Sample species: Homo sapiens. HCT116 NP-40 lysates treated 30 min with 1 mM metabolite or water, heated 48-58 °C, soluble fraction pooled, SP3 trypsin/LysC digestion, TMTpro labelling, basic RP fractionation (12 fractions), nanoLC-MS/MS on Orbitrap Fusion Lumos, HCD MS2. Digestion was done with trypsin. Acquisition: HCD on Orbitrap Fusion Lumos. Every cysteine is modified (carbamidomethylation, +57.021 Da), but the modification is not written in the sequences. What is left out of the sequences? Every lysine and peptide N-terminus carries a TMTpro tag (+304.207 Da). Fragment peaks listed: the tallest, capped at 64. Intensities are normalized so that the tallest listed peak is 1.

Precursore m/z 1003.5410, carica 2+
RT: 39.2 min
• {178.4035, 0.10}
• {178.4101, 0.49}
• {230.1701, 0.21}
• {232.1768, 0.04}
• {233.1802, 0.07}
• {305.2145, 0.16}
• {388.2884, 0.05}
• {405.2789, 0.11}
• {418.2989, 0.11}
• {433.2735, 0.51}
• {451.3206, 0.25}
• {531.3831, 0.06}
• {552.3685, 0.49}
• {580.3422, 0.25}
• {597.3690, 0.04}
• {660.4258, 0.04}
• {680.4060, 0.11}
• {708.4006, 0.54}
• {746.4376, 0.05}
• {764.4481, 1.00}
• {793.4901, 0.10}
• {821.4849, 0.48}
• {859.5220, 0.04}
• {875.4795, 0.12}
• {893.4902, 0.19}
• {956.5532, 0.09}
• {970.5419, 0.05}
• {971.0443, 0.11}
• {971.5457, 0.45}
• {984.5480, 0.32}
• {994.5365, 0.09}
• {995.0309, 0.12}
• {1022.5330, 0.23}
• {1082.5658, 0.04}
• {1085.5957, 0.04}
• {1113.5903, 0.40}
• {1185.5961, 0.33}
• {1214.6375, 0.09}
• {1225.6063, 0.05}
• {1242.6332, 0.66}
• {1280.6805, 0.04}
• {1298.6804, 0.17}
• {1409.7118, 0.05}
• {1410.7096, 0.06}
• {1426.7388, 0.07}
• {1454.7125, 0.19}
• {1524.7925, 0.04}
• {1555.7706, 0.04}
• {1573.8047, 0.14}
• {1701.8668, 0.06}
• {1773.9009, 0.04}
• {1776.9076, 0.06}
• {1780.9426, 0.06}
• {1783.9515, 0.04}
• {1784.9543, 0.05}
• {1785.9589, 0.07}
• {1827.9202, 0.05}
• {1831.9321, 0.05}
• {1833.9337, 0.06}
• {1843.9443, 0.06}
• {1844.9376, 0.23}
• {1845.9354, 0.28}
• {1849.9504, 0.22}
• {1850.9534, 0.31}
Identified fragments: 305.2145 (cleaved tag), 405.2789 (a1), 433.2735 (b1), 451.3206 (y1), 552.3685 (y2), 580.3422 (b2), 680.4060 (a3), 708.4006 (b3), 746.4376 (y4-H2O), 764.4481 (y4), 793.4901 (a4), 821.4849 (b4), 875.4795 (y5-H2O), 893.4902 (y5), 956.5532 (a5), 984.5480 (b5), 994.5365 (parent-H2O++), 995.0309 (parent-NH3++), 1022.5330 (y6), 1085.5957 (a6), 1113.5903 (b6), 1185.5961 (y7), 1214.6375 (a7), 1225.6063 (b7-NH3), 1242.6332 (b7), 1280.6805 (y8-H2O), 1298.6804 (y8), 1409.7118 (y9-NH3), 1410.7096 (y9-NH3 isotope), 1426.7388 (y9), 1454.7125 (b9), 1555.7706 (b10), 1573.8047 (y10)
Assignment: QFQLYEEPDTK - 0.99
PTMs: only the fixed ones
Calculated monoisotopic mass: 2005.0654 Da
Mass error: +1.0 ppm
Bond coverage: 9 of 10
From protein: A-kinase anchor protein 8 (AKAP8, O43823)
Position in protein: 307-317
Residues whose order the peaks leave open: P8-D9